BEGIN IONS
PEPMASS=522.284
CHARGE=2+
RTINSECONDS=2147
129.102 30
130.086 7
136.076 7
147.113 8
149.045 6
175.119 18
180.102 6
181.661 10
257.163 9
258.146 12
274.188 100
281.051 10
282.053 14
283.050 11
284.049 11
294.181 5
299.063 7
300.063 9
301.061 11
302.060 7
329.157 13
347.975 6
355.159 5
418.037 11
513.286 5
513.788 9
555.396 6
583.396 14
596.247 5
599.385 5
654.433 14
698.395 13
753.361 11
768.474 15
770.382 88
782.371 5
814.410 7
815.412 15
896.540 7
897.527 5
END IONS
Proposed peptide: RGDALAADVR
Chance of being right: 90%
Modified residues: none | Explained intensity: 43% | From protein: Medium/long-chain-fatty-acid--CoA ligase FadD17 (fadD1, P72007) | Residues: 87-96
Peaks accounted for: 175.119 = y1; 274.188 = y2; 329.157 = b3; 770.382 = b8; 257.163 = y2-NH3; 753.361 = b8-NH3

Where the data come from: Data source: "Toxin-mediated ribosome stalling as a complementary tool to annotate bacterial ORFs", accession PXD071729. Derived from Mycobacterium tuberculosis H37Rv. Protein cleavage by trypsin. The mass spectrometer used for acquisition was Orbitrap Eclipse.